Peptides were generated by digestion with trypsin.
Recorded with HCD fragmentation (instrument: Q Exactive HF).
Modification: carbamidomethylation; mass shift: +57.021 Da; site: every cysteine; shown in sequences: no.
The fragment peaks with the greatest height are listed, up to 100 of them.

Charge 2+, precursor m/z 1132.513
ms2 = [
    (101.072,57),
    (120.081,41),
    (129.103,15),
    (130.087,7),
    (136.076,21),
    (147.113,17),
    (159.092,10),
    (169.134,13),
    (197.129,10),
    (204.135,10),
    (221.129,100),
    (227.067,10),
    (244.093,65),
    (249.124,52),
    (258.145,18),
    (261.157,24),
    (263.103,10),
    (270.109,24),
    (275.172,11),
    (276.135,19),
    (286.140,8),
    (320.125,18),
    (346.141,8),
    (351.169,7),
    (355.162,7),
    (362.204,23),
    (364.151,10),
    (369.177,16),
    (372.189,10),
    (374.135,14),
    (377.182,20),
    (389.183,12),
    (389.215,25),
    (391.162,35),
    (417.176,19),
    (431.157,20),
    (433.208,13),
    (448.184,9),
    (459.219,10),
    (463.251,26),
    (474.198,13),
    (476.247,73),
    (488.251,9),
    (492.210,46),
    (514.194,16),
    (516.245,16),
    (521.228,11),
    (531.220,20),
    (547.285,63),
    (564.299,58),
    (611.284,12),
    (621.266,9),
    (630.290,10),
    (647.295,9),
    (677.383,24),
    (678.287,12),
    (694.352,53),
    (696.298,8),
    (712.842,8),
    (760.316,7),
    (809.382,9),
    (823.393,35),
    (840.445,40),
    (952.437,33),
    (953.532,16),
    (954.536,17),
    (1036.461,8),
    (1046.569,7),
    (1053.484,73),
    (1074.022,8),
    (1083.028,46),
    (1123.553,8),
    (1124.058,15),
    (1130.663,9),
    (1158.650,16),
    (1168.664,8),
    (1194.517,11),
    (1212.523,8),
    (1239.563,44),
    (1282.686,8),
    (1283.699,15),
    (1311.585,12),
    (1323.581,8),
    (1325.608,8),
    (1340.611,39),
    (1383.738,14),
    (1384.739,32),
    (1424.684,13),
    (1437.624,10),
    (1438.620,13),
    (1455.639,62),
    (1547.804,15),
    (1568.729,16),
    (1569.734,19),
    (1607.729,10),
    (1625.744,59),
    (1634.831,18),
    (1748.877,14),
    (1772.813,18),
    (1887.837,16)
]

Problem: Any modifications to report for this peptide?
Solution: No, nothing to report.

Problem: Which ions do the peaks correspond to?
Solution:
m/z 147.113: y1 +K
m/z 275.172: y2 +Q
m/z 389.215: y3 +N
m/z 476.247: y4 +S
m/z 547.285: y5 +A
m/z 694.352: y6 +F
m/z 823.393: y7 +E
m/z 952.437: y8 +E
m/z 1053.484: y9 +T
m/z 1239.563: y10 +W
m/z 1340.611: y11 +T
m/z 1455.639: y12 +D
m/z 1568.729: y13 +L
m/z 1625.744: y14 +G
m/z 1772.813: y15 +F
m/z 1887.837: y16 +D
m/z 249.124: b2 +TF
m/z 377.182: b3 +Q
m/z 492.210: b4 +D
m/z 696.298: b6 +FG
m/z 809.382: b7 +L
m/z 129.103: y1-H2O
m/z 130.087: y1-NH3
m/z 258.145: y2-NH3
m/z 372.189: y3-NH3
m/z 459.219: y4-NH3
m/z 1036.461: y9-NH3
m/z 611.284: y10-H2O++
m/z 1323.581: y11-NH3
m/z 1437.624: y12-H2O
m/z 1438.620: y12-NH3
m/z 1607.729: y14-H2O
m/z 474.198: b4-H2O
m/z 621.266: b5-H2O
m/z 678.287: b6-H2O
m/z 1194.517: b10-NH3
m/z 221.129: a2
m/z 244.093: QD internal
m/z 263.103: DF internal
m/z 276.135: FQ internal
m/z 286.140: GLD internal
m/z 320.125: DFG internal
m/z 389.183: TWT internal
m/z 391.162: FQD internal
m/z 417.176: WTE internal
m/z 433.208: DFGL internal
m/z 448.184: QDFG internal
m/z 516.245: LDTW internal
m/z 101.072: Imm-Q
m/z 120.081: Imm-F
m/z 159.092: Imm-W
m/z 1569.734: y13 M+1

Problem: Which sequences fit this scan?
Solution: TFQDFGLDTWTEEFASNQK (prob. 99%)